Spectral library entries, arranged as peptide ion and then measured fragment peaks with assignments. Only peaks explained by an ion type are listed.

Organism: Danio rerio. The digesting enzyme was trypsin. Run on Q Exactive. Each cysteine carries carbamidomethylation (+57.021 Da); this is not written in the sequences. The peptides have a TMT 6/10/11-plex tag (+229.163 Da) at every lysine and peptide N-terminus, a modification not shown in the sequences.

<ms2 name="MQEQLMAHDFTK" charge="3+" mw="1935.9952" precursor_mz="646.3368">
<mass_to_charge>110.072 230.170 253.093 361.212 376.276 489.267 590.316 618.313 739.420 746.369 831.461 859.452</mass_to_charge>
<rel_int>1000 841 111 155 404 112 114 389 199 534 130 358</rel_int>
<assignment>"H immonium" "whole tag" "int HD" "b1" "y1" "b2" "a3" "b3" "y4" "b4" "a5" "b5"</assignment>
</ms2>
ID confidence: 99%

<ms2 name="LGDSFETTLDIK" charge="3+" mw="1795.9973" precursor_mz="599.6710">
<mass_to_charge>120.081 230.171 376.276 489.362 515.304 602.336 604.390 721.410 749.400</mass_to_charge>
<rel_int>1000 618 503 271 496 269 457 169 206</rel_int>
<assignment>"F immonium" "whole tag" "y1" "y2" "b3" "b4" "y3" "a5" "b5"</assignment>
</ms2>
ID confidence: 99%